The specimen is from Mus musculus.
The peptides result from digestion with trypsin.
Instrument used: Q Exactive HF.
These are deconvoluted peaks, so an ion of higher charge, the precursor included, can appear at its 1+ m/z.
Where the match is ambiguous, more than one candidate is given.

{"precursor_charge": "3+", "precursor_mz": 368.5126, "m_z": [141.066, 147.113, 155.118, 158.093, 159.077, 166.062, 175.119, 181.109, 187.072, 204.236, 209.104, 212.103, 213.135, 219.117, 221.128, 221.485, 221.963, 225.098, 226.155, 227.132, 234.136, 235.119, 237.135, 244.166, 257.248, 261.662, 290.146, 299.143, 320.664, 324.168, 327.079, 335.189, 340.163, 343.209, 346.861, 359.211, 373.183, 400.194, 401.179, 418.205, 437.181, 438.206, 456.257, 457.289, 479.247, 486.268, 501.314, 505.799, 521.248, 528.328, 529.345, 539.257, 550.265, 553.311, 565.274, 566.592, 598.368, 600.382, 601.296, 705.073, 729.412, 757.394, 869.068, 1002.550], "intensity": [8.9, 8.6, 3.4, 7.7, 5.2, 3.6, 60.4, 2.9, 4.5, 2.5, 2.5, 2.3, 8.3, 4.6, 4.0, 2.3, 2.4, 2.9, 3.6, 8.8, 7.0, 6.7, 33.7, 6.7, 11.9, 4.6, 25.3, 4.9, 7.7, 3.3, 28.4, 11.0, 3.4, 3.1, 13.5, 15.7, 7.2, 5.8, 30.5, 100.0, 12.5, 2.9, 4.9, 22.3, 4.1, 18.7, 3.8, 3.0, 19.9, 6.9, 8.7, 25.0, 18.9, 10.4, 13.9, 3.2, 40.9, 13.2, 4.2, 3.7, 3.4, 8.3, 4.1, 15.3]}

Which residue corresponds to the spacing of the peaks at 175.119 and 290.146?
The step is 115.027; aspartate (D) has residue mass 115.027 and matches it.

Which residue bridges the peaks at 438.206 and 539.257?
A residue mass of 101.048, that of threonine (T), matches the observed gap of 101.051.

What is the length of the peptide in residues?
Residue count: 9.

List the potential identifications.
VHSNTFQDR
Confidence: 0.99

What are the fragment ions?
{"175.119": "y1", "290.146": "y2", "418.205": "y3", "565.274": "y4", "237.135": "b2", "324.168": "b3", "438.206": "b4", "539.257": "b5", "158.093": "y1-NH3", "400.194": "y3-H2O", "401.179": "y3-NH3", "521.248": "b5-H2O", "225.098": "int. HS"}

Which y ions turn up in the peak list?
y1, y2, y3 and y4.